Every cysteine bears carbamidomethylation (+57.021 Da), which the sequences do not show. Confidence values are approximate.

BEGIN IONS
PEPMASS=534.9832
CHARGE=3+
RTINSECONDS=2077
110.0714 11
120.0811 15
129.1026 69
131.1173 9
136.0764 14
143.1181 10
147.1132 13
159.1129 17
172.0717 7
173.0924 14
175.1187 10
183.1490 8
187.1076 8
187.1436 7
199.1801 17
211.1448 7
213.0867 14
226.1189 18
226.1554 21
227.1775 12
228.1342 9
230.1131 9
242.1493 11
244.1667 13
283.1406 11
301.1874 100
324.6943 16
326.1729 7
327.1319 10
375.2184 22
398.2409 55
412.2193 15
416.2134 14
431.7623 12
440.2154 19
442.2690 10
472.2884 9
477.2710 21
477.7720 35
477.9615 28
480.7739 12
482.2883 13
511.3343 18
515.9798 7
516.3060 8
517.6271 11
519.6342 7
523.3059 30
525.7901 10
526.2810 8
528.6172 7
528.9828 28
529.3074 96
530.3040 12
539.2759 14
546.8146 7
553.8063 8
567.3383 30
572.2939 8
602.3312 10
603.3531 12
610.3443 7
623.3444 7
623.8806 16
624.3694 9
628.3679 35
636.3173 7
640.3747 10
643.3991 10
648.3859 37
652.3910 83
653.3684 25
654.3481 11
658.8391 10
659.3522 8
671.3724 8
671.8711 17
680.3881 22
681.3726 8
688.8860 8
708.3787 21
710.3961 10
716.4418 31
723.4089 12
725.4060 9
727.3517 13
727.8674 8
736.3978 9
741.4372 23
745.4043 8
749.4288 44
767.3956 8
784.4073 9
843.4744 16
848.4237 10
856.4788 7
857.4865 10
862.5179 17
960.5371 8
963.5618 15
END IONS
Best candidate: GNKGLGLTLTHLPGPK (prob. 99%)
Precursor error: +1.5 ppm
Bond coverage: 14 of 15
Order taken from the database: G6-L7
Interpreted peaks:
301.19	y3
529.31	p-NH3^3
652.39	y13^2
129.10	y1-H2O
398.24	y4
749.43	y7
648.39	y6
716.44	y14^2
567.34	y11^2
528.98	p-H2O^3
477.96	y14^3
741.44	b8
375.22	y7^2
680.39	b14^2
226.16	y2-H2O
862.52	y8
671.87	b14-NH3^2
324.69	y6^2
623.88	y12^2
963.56	y9
147.11	y1
482.29	y9^2
244.17	y2
723.41	b8-H2O
603.35	b12^2
431.76	y8^2
110.07	immonium H
283.14	b3-NH3
640.37	b7
228.13	int GLG
183.15	int LP-CO
546.81	b11^2
172.07	b2
623.34	b7-NH3
515.98	y15^3
211.14	int LP

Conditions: Recorded for this sample: run type: standard. These are HCD spectra. Material: synthetic peptides.